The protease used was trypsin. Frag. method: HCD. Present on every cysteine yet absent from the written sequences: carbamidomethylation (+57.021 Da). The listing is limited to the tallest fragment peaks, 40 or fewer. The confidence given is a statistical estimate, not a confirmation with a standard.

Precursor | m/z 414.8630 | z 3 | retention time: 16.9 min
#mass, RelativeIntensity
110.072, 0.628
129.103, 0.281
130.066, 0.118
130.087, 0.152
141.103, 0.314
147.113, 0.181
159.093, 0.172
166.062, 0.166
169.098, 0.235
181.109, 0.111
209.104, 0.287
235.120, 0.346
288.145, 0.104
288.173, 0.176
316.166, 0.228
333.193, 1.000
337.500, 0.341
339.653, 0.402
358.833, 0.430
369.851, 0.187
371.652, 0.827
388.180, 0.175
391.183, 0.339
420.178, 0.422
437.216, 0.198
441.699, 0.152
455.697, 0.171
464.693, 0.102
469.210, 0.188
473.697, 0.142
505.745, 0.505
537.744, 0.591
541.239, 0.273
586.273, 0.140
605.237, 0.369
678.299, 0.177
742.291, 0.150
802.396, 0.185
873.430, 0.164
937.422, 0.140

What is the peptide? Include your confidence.
APHAM(ox)DRDWK 99%

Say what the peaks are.
imm. H = 110.072 | y1-H2O+ = 129.103 | y1-NH3+ = 130.087 | a2+ = 141.103 | y1+ = 147.113 | imm. W = 159.093 | b2+ = 169.098 | b3-H2O+ = 288.145 | y2-NH3+ = 316.166 | y2+ = 333.193 | y8+++ = 358.833 | y9+++ = 391.183 | y7-CH4SO++ = 437.216 | b8++ = 455.697 | y7++ = 469.210 | y8-CH4SO++ = 505.745 | y8++ = 537.744 | y9++ = 586.273 | y7-CH4SO+ = 873.430 | y7+ = 937.422